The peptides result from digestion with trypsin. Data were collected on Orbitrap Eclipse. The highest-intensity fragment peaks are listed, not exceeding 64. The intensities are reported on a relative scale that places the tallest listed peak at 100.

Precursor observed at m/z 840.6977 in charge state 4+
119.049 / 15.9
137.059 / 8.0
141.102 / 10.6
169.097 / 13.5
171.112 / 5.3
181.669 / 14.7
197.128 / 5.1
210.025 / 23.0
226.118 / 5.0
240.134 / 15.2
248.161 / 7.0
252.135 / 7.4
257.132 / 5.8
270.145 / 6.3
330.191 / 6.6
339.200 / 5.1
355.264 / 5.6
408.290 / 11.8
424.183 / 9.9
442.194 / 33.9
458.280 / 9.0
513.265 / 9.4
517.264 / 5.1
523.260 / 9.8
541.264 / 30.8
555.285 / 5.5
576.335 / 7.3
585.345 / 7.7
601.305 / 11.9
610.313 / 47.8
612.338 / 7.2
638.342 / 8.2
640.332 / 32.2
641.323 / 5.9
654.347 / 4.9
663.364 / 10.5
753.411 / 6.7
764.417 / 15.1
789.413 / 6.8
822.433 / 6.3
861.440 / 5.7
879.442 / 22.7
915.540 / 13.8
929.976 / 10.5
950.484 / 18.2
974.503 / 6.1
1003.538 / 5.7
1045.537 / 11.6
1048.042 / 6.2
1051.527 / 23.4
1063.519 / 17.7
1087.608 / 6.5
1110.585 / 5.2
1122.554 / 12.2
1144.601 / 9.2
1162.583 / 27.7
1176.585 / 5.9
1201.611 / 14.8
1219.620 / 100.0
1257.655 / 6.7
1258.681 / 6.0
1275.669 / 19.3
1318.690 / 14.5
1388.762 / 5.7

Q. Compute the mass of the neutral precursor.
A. 3358.762 Da, which is the difference m/z − 1.00728 multiplied by 4.

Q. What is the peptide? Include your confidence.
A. VAMLGLTFDDVLLLPAASDVVPATADTSSQLTK
Est. probability: 99%
Lower-ranked matches: nothing close

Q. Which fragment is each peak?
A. internal PA-28 at 141.10, internal PA at 169.10, b2 at 171.11, internal VP at 197.13, internal PAA at 240.13, y2 at 248.16, internal PAT-18 at 252.14, internal PAT at 270.15, internal PAASD at 442.19, y10-18^2 at 517.26, internal PAASDV at 541.26, y5 at 576.34, b6 at 585.35, y12-18^2 at 601.31, y12^2 at 610.31, y6 at 663.36, y7 at 764.42, y8-18 at 861.44, y8 at 879.44, y19^2 at 929.98, y9 at 950.48, y10 at 1051.53, b10 at 1063.52, y11 at 1122.55, b11 at 1162.58, y12-18 at 1201.61, y12 at 1219.62, b12-18 at 1257.66, b12 at 1275.67, y13 at 1318.69, b13 at 1388.76

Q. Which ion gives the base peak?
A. m/z 1219.620 is labelled y12, which refers to the last 12 residues (PATADTSSQLTK), charge 1+.

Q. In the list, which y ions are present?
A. y2, y5, y6, y7, y8, y9, y10, y11, y12, y13 and y19.

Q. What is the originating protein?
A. Inosine-5'-monophosphate dehydrogenase (guaB, P9WKI7), residues 40 to 72.